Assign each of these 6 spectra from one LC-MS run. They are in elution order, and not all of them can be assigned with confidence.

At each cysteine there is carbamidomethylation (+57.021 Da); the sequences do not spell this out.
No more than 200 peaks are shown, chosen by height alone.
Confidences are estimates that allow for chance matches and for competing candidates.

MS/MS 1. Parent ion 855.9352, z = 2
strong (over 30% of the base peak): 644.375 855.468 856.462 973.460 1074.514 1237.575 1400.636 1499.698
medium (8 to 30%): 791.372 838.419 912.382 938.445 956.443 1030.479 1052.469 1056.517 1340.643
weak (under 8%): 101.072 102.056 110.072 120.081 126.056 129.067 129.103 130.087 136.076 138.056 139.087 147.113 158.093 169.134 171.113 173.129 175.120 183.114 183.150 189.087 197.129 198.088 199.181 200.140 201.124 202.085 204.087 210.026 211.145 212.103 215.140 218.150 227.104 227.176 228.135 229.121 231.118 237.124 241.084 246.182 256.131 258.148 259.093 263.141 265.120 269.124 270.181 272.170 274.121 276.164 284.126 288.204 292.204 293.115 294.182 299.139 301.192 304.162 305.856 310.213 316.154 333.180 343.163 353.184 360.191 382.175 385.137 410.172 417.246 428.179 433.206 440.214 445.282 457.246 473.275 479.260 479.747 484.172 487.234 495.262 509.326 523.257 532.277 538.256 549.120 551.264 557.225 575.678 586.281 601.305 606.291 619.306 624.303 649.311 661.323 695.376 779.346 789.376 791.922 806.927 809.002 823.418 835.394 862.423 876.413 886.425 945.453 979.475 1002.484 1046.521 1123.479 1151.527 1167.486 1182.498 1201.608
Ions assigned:
ion	m/z
y1 +R	175.120
y2 +L	288.204
y3 +E	417.246
y4 +D	532.277
y5 +E	661.323
y6 +Q	789.376
y7 +S	876.413
y8 +P	973.460
y8++	487.234
y9 +T	1074.514
y10 +Y	1237.575
y11 +Y	1400.636
y12 +V	1499.698
b2 +LP	211.145
b3 +V	310.213
b4 +Y	473.275
y1-NH3	158.093
y8-NH3	956.443
b3-H2O	292.204
a2	183.150
a4	445.282
int(PV-CO)	169.134
int(PV)	197.129
int(YT-CO)	237.124
int(VY)	263.141
int(YT)	265.120
int(PVY)	360.191
int(PVYY)	523.257
int(PSQED)	557.225
int(PVYYT)	624.303
imm Q	101.072
imm E	102.056
imm Y	136.076
Rank 1: LPVYYTPSQEDELR via the M+1 peak, 90%
Mods: none; Explained intensity: 54%; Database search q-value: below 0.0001; Residues the ladder does not order: L1-P2

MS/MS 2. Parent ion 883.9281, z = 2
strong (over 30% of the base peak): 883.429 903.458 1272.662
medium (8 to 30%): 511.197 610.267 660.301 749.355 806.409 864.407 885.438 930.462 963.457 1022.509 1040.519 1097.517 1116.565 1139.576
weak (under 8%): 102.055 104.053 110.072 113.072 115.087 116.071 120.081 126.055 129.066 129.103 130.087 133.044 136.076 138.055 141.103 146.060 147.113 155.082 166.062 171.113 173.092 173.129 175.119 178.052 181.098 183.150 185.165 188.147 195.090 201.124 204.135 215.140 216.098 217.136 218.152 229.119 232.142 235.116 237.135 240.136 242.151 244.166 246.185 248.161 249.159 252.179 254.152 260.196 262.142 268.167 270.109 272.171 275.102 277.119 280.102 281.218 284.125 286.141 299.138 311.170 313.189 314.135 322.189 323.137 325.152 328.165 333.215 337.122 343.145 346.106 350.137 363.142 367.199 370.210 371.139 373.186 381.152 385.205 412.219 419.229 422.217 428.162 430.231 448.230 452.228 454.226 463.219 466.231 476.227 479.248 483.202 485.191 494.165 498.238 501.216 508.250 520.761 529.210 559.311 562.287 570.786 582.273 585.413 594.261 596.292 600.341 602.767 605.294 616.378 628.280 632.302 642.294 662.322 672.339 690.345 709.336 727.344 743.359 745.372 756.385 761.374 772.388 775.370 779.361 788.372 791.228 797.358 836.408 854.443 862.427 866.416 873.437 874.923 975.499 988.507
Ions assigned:
ion	m/z
y1 +K	147.113
y2 +P	244.166
y6	562.287
y8 +PF	806.409
y9 +P	903.458
y9++	452.228
y10 +H	1040.519
y10++	520.761
y11 +V	1139.576
b3 +CN(-nh3)L	371.139
b4 +G	428.162
b5 +T	529.210
b6 +V	628.280
b7 +V	727.344
b8 +H	864.407
y1-H2O	129.103
y1-NH3	130.087
y3-H2O	313.189
y4-H2O	370.210
y10-H2O	1022.509
y14-NH3++	690.345
b5-H2O	511.197
b6-H2O	610.267
b7-H2O	709.336
a1	133.044
a3	343.145
a5	501.216
a8	836.408
precursor-H2O++	874.923
int(LG)	171.113
int(TV-CO)	173.129
int(TV)	201.124
int(VH)	237.135
imm H	110.072
imm F	120.081
Rank 1: CN(-nh3)LGTVVHPPFSSGSPK, 70%

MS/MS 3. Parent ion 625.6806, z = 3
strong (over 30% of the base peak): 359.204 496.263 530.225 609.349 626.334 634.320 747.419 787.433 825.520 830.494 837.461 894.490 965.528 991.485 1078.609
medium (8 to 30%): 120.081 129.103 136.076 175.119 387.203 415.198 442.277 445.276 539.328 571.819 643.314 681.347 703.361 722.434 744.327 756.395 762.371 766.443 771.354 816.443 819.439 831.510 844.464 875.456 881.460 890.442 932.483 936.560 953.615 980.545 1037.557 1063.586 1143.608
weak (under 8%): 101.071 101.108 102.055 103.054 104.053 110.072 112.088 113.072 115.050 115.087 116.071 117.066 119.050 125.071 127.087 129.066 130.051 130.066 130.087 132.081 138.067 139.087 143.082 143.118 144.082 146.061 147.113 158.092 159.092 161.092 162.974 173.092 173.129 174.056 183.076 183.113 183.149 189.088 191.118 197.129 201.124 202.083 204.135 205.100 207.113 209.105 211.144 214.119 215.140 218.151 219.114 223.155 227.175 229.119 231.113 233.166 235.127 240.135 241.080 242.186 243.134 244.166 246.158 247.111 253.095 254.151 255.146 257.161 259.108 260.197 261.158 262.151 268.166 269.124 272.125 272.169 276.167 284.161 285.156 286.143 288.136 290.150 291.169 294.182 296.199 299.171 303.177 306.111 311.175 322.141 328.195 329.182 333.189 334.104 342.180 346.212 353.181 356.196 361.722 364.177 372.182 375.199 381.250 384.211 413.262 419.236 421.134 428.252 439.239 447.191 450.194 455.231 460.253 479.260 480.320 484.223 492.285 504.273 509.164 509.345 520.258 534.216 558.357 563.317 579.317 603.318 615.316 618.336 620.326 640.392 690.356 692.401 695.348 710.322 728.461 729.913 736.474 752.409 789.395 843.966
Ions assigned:
ion	m/z
y1 +K	147.113
y2 +A	218.151
y3 +Q	346.212
y4 +V	445.276
y5 +L	558.357
y7 +GL	728.461
y8 +P	825.520
y8++	413.262
y9 +K	953.615
y13++	729.913
y14++ +D	787.433
y15++ +L	843.966
b2 +TS	189.088
y1-H2O	129.103
y1-NH3	130.087
y2-NH3	201.124
y3-NH3	329.182
y4-NH3	428.252
b3-H2O	284.161
b14-H2O++	756.395
a2	161.092
imm Q	101.071
imm K	101.108
imm W	159.092
y15++ isotope	844.464
Rank 1: TSLDW(diox)SSIKPGLLVQAK, 85%
Mods: dioxidation on W5; Error: +2.7 ppm; Explained intensity: 17%; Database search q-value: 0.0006; Residues the ladder does not order: T1-S2, W5-I8, G11-L12

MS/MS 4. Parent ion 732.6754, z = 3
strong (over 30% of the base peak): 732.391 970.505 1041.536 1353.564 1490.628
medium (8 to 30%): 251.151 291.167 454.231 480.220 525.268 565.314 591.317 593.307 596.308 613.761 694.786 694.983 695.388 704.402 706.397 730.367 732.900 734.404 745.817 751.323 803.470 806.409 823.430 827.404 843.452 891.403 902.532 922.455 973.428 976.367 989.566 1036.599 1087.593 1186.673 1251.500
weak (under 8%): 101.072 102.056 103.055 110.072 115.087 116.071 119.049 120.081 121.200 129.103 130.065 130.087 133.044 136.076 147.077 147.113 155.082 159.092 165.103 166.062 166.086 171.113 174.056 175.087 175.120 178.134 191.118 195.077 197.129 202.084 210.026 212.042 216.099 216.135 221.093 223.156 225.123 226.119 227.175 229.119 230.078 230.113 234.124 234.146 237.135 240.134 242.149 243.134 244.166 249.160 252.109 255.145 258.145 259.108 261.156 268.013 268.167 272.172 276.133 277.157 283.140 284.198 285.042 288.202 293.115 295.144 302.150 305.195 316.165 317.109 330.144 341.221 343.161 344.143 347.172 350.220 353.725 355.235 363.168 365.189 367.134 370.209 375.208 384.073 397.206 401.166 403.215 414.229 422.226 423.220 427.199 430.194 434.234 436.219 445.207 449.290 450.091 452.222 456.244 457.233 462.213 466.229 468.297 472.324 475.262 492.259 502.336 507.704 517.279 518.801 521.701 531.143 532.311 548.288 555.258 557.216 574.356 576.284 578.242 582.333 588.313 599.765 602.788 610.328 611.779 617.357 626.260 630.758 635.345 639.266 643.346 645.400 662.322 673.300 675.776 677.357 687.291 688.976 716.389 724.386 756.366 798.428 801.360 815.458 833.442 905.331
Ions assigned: nothing assigned
Rank 1: unidentified

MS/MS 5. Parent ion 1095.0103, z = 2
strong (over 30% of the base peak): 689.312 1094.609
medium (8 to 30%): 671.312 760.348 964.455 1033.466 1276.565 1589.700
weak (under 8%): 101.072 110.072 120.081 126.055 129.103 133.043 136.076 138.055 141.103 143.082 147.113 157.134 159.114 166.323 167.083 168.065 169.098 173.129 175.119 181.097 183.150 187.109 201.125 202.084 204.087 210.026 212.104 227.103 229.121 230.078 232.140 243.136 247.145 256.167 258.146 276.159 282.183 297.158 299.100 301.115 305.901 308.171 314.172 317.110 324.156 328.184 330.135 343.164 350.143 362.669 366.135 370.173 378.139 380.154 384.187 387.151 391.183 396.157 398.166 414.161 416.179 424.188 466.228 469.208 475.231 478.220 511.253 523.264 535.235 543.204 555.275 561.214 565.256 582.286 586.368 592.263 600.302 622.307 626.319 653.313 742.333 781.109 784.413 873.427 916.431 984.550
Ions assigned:
ion	m/z
y1 +K	147.113
y2 +E	276.159
y3 +D	391.183
y4 +S	478.220
y5 +G	535.235
y6 +G	592.263
y7 +P	689.312
y8 +A	760.348
y9 +L	873.427
y10 +C	1033.466
y12 +DQ	1276.565
y15 +ALE	1589.700
b2 +N(deam)N	230.078
b3 +S	317.110
b4 +V	416.179
b6 +LA	600.302
b8 +AL	784.413
y1-H2O	129.103
y2-H2O	258.146
y7-H2O	671.312
y8-H2O	742.333
b3-H2O	299.100
b4-H2O	398.166
b5-H2O	511.253
b6-H2O	582.286
a2	202.084
int(AP-CO)	141.103
int(AA)	143.082
int(SV-CO)	159.114
int(AP)	169.098
int(SV)	187.109
int(PGG)	212.104
int(LE)	243.136
int(LAA)	256.167
int(LAP)	282.183
int(ALE)	314.172
int(PGGSD)	414.161
int(PGGSDE)	543.204
imm Q	101.072
imm C(cam)	133.043
Rank 1: N(deam)NSVLAALEDQCLAPGGSDEK, 80%; alternatively NN(deam)SVLAALEDQCLAPGGSDEK, 20%
The doubt is over which residue is modified.

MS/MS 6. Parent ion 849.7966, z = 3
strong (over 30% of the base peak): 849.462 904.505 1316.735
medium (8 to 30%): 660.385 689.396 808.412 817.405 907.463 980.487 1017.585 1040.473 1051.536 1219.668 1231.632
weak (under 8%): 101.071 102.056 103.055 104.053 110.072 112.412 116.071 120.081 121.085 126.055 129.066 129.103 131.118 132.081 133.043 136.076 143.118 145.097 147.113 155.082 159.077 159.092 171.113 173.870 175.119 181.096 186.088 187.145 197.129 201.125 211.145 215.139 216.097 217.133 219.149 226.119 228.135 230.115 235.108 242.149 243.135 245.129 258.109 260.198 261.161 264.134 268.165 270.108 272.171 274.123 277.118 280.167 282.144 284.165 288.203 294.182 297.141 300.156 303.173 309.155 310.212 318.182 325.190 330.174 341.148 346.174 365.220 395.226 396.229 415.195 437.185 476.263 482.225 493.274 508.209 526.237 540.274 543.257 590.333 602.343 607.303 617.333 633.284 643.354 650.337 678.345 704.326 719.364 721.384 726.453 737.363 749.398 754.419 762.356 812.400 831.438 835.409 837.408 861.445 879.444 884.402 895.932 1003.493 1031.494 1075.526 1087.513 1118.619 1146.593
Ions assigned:
ion	m/z
y1 +R	175.119
y3 +GA	303.173
y6 +PLF	660.385
y8 +PF	904.505
y9 +L	1017.585
y10 +T	1118.619
y11 +T	1219.668
y12 +P	1316.735
b2 +SA	159.077
b3 +A	230.115
b5 +GQ	415.195
b6 +Q	543.257
b8 +PP	737.363
b10 +VA	907.463
b13 +PQV	1231.632
y6-NH3	643.354
int(AG)	129.066
int(VA-CO)	143.118
int(VA)	171.113
int(GQ)	186.088
int(TL-CO)	187.145
int(PV)	197.129
int(LP)	211.145
int(TL)	215.139
int(PF-CO)	217.133
int(QP)	226.119
int(QV)	228.135
int(PF)	245.129
int(LF)	261.161
int(PVA)	268.165
int(PTT-H2O)	282.144
int(PPV)	294.182
int(PTT)	300.156
int(LFG)	318.182
int(PQV)	325.190
int(PPVA)	365.220
int(PVAPQ)	493.274
int(PPVAPQ)	590.333
imm Q	101.071
imm F	120.081
imm F isotope	121.085
Rank 1: SAAGQQPPVAPQVPTTLPFPLFGAR, 90%
Mods: none; Error: +1.3 ppm; Explained intensity: 59%; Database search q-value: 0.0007; Residues the ladder does not order: S1-A2, G4-Q5, V9-A10, P11-V13, P18-F19, P20-F22, G23-A24

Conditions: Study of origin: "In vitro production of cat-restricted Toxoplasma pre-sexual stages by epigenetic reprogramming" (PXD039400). Organisms in this study: Homo sapiens and Toxoplasma gondii RH. Conditions of this sample: strain: RH AP2XII-1 mAID / AP2XI-2 mAID; material: infected human foreskin fibroblast cells; genotype: AP2XII-1 and AP2XI-2 conditional double knockdown (auxin-inducible degron); treatment: indole-3-acetic acid (AP2 depletion); time: 48 h; medium: DMEM with 10% fetal bovine serum. Peptides were produced with trypsin as the protease. Mass spectrometer used: Q Exactive HF.